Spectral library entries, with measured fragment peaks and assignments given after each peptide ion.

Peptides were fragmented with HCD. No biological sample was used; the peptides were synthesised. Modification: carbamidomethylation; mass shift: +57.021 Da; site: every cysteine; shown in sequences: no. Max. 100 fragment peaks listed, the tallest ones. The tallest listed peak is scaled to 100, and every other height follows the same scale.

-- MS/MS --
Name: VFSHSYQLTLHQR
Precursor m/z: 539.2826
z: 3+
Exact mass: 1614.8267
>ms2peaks
110.07 [6] immonium H
120.08 [15] immonium F
136.08 [2] immonium Y
175.12 [4] y(1)
187.14 [2] LT-CO internal
197.10 [2] SH-CO internal
208.07 [1]
215.14 [2] LT internal
219.15 [39] a(2)
220.62 [9] y(3) 2+
223.11 [1]
225.10 [10] SH internal
235.11 [1] FS internal
247.14 [17] b(2)
277.16 [7] y(4) 2+
294.12 [1] SHS-H2O internal
303.18 [11] y(2)
312.13 [3] SHS internal
327.69 [10] y(5) 2+
334.18 [4] b(3)
347.17 [2]
369.68 [7]
375.66 [2]
384.23 [5] y(6) 2+
402.69 [2]
411.20 [5]
422.22 [3]
423.21 [1] y(3)-NH3
425.19 [9] b(7) 2+
428.23 [16] y(10) 3+
432.21 [2]
439.25 [1] y(7)-H2O 2+
439.75 [2] y(7)-NH3 2+
440.24 [37] y(3)
443.24 [3] a(4)
445.56 [2]
448.26 [2] y(7) 2+
451.23 [9]
453.22 [2] b(4)-H2O
457.24 [48] y(11) 3+
459.23 [1]
467.74 [3]
471.23 [2] b(4)
473.73 [2]
481.74 [3] b(8) 2+
500.26 [6]
506.26 [46] y(12) 3+
509.26 [2]
514.75 [1]
523.26 [8] b(9)-H2O 2+
524.61 [2]
527.28 [3]
527.61 [7]
529.79 [6] y(8) 2+
532.26 [7] b(9) 2+
533.28 [52] p-H2O 3+
553.32 [32] y(4)
558.27 [3] b(5)
564.30 [1] y(9)-H2O 2+
564.80 [2] y(9)-NH3 2+
573.31 [26] y(9) 2+
579.80 [1] b(10)-H2O 2+
603.25 [3]
630.64 [1]
632.83 [5] y(10)-H2O 2+
641.84 [25] y(10) 2+
651.32 [1]
651.66 [2]
654.37 [38] y(5)
657.34 [2] b(11) 2+
658.83 [1]
667.34 [2]
667.83 [2]
676.35 [11] y(11)-H2O 2+
676.84 [12] y(11)-NH3 2+
685.35 [100] y(11) 2+
703.33 [2]
716.34 [2]
721.34 [4] b(6)
721.87 [1]
730.37 [2]
738.35 [2]
749.88 [4] y(12)-H2O 2+
750.35 [5]
758.89 [31] y(12) 2+
767.45 [14] y(6)
799.37 [1]
821.39 [1] a(7)
831.38 [2] b(7)-H2O
849.39 [16] b(7)
863.39 [2]
895.52 [4] y(7)
944.46 [1] b(8)-H2O
962.47 [7] b(8)
1045.51 [5] b(9)-H2O
1058.57 [4] y(8)
1063.52 [4] b(9)
1145.60 [6] y(9)
1158.61 [1]
1176.60 [1] b(10)
Confidence: firm

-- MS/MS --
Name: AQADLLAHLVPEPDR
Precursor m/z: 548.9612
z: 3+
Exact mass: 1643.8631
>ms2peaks
110.07 [4] immonium H
120.08 [2]
145.10 [1]
166.05 [2]
172.11 [1] a(2)
175.12 [4] y(1)
183.08 [14] b(2)-NH3
197.13 [1] VP internal
200.10 [27] b(2)
209.10 [4] AH internal
215.14 [2]
242.15 [1]
251.15 [7] HL internal
271.14 [4] b(3)
290.15 [1] y(2)
300.16 [2] ADL internal
304.18 [1]
307.15 [8] y(5) 2+
322.19 [13] LAH internal
337.69 [1]
350.18 [3]
364.24 [2]
379.22 [1]
387.20 [8] y(3)
402.21 [1] b(8)-NH3 2+
407.28 [6]
410.72 [5] b(8) 2+
413.24 [1] ADLL internal
421.25 [2]
435.27 [49] LLAH internal
445.26 [1]
451.18 [1]
453.26 [4]
458.75 [2] b(9)-NH3 2+
463.26 [4]
467.26 [5] b(9) 2+
472.27 [1]
481.28 [1]
481.76 [8] y(8) 2+
484.69 [2]
502.79 [2]
505.23 [1]
510.44 [1]
516.23 [2] y(4)
517.28 [3] y(9) 2+
518.22 [1]
519.28 [9]
520.36 [21]
521.25 [3]
524.27 [1]
530.34 [2]
531.24 [3]
537.28 [2]
537.61 [3]
543.28 [2] p-NH3 3+
543.62 [3] p-NH3 3+ isotope
563.77 [2]
573.82 [4] y(10) 2+
593.35 [2]
613.29 [41] y(5)
621.33 [4] b(12)-NH3 2+
630.36 [8] y(11) 2+
663.38 [2]
669.38 [3]
687.88 [16] y(12) 2+
693.01 [2]
694.35 [2] y(6)-H2O
701.81 [4]
702.31 [12]
712.36 [11] y(6)
714.39 [2] y(13)-H2O 2+
716.90 [1]
723.39 [100] y(13) 2+
724.38 [2]
734.42 [6]
735.41 [2]
757.41 [2]
757.82 [1]
762.44 [2]
766.83 [1]
769.91 [1]
778.91 [17] y(14)-NH3 2+
787.43 [3] y(14) 2+
820.44 [2] b(8)
825.45 [7] y(7)
833.48 [8]
845.45 [2]
869.40 [2]
933.51 [5] b(9)
944.52 [1]
962.50 [5] y(8)
963.49 [2]
1032.58 [2] b(10)
1034.57 [1]
1108.88 [1]
1341.67 [1]
1543.52 [1]
Confidence: firm

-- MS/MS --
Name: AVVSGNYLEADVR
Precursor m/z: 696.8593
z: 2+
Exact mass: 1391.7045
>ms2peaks
136.08 [2] immonium Y
143.12 [63] a(2)
145.06 [1] SG internal
159.11 [6] VS-CO internal
169.10 [1] VS-H2O internal
171.11 [85] b(2)
172.07 [1] GN internal
175.12 [10] y(1)
187.11 [15] VS internal
199.14 [2] VV internal
213.12 [1]
225.16 [9]
226.12 [3] VSG-H2O internal
240.13 [1]
244.13 [1] VSG internal
250.12 [1] NY-CO internal
252.17 [1] b(3)-H2O
257.16 [1] y(2)-NH3
258.14 [2]
259.10 [6] SGN internal
269.16 [1]
270.18 [18] b(3)
274.19 [82] y(2)
278.11 [1] NY internal
286.18 [1] VVS internal
287.17 [1]
297.16 [5]
312.19 [1]
313.15 [2]
314.17 [2] LEA internal
315.17 [3]
329.22 [1] a(4)
330.18 [1]
335.13 [2] GNY internal
339.20 [1] b(4)-H2O
341.15 [1]
357.21 [5] b(4)
358.17 [4] VSGN internal
372.19 [1] y(3)-NH3
377.14 [1]
384.19 [2]
389.21 [6] y(3)
394.17 [4]
396.22 [1] b(5)-H2O
403.20 [2]
404.15 [1]
412.18 [3]
414.24 [1] b(5)
422.17 [6] SGNY internal
429.20 [2]
448.22 [1] GNYL internal
460.25 [18] y(4)
476.22 [4]
483.26 [2]
490.23 [4]
493.24 [3]
504.21 [2]
511.25 [4] b(6)-NH3
518.22 [3]
521.24 [3]
528.28 [2] b(6)
535.25 [3]
547.25 [1]
553.76 [1] y(10)-NH3 2+
562.27 [2] y(10) 2+
571.28 [2] y(5)-H2O
572.27 [1] y(5)-NH3
575.24 [2]
589.29 [37] y(5)
592.27 [2]
599.28 [1]
602.80 [2] y(11)-H2O 2+
603.29 [2] y(11)-NH3 2+
611.81 [2] y(11) 2+
646.32 [1]
664.29 [1]
674.31 [2] b(7)-NH3
688.34 [1] p-NH3 2+
691.34 [3] b(7)
702.38 [44] y(6)
712.36 [1]
865.44 [27] y(7)
962.46 [2] y(8)-NH3
979.48 [17] y(8)
1019.48 [3] y(9)-NH3
1036.51 [45] y(9)
1105.52 [4] y(10)-H2O
1106.51 [7] y(10)-NH3
1123.54 [100] y(10)
1133.53 [1]
1134.50 [2]
1204.60 [2] y(11)-H2O
1205.58 [2] y(11)-NH3
1222.61 [36] y(11)
Confidence: firm

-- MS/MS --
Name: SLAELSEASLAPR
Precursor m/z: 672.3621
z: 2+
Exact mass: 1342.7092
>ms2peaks
120.08 [2]
173.09 [3] AE-CO internal
173.13 [29] a(2)
175.12 [3] y(1)
201.09 [16] AE internal
201.12 [37] b(2)
215.14 [2] EL-CO internal
217.10 [1]
227.14 [1]
229.12 [2]
243.13 [2] EL internal
254.15 [2] b(3)-H2O
269.19 [1]
272.17 [41]
288.13 [2]
296.20 [1]
306.14 [2]
312.16 [2] ELS-H2O internal
314.17 [11] LAE internal
330.17 [2] ELS internal
338.17 [1]
342.17 [1]
343.21 [39] y(3)
355.20 [1]
373.21 [6] a(4)
383.19 [10] b(4)-H2O
385.24 [1]
401.20 [35] b(4)
425.24 [2]
427.26 [1] LAEL internal
452.21 [1]
456.29 [13] y(4)
463.26 [2] y(9)-H2O 2+
468.28 [2]
469.27 [4]
470.22 [4]
472.26 [4] y(9) 2+
486.29 [8] a(5)
488.24 [2]
496.28 [8] b(5)-H2O
512.24 [2]
514.29 [12] b(5)
527.78 [1] y(10)-H2O 2+
530.24 [2]
543.32 [27] y(5)
558.29 [2]
563.30 [5] y(11)-H2O 2+
565.30 [2]
572.30 [5] y(11) 2+
573.32 [1] a(6)
581.26 [1]
583.31 [4] b(6)-H2O
598.29 [1]
599.27 [5]
601.32 [5] b(6)
614.36 [33] y(6)
617.28 [1]
654.34 [1]
663.35 [9] p-H2O 2+
670.31 [2]
688.32 [2]
694.34 [2]
696.39 [1]
712.35 [4] b(7)-H2O
730.36 [3] b(7)
743.40 [29] y(7)
758.40 [4]
783.38 [5] b(8)-H2O
801.40 [5] b(8)
812.42 [4] y(8)-H2O
830.44 [100] y(8)
852.41 [1]
870.43 [4] b(9)-H2O
872.44 [1]
873.45 [3]
888.43 [4] b(9)
905.47 [2]
906.48 [3]
925.52 [2] y(9)-H2O
943.52 [48] y(9)
965.49 [2]
983.51 [4] b(10)-H2O
1001.52 [2] b(10)
1002.49 [3]
1036.52 [1]
1037.52 [2]
1054.54 [5] b(11)-H2O
1072.56 [29] b(11)
1108.55 [1]
1115.57 [2]
1125.58 [2] y(11)-H2O
1143.60 [30] y(11)
Confidence: firm